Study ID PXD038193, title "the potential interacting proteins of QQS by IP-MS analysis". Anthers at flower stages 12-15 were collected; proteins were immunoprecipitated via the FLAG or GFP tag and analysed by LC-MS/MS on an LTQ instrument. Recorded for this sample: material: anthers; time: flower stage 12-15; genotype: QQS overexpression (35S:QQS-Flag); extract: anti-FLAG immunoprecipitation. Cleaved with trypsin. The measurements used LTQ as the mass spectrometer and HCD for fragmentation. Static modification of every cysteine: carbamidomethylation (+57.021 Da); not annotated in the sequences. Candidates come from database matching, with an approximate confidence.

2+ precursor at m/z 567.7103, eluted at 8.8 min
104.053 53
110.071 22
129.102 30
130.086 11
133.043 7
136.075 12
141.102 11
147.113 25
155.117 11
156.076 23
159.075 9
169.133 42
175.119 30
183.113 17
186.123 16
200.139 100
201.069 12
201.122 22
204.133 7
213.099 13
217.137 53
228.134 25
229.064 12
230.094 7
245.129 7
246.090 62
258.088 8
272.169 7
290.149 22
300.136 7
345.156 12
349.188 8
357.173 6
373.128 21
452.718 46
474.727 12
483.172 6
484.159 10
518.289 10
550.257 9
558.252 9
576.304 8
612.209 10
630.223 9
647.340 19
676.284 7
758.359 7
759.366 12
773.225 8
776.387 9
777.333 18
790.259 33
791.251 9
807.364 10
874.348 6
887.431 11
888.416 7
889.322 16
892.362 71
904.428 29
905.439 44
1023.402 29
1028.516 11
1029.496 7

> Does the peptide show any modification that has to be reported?
No, none.

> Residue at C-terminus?
H, that is, histidine.

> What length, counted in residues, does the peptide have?
9 amino acid residues.

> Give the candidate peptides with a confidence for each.
MNVCEQCGH - almost certain, 99%

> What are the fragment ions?
156.076 (y1 +H); 213.099 (y2 +G); 373.128 (y3 +C); 630.223 (y5 +EQ); 790.259 (y6 +C); 889.322 (y7 +V); 246.090 (b2 +MN); 345.156 (b3 +V); 483.172 (y4-H2O); 484.159 (y4-NH3); 612.209 (y5-H2O); 773.225 (y6-NH3); 229.064 (b2-NH3); 104.053 (immonium M); 110.071 (immonium H); 133.043 (immonium C(cam))

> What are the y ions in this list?
y1, y2, y3, y5, y6 and y7.

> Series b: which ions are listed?
b2 and b3.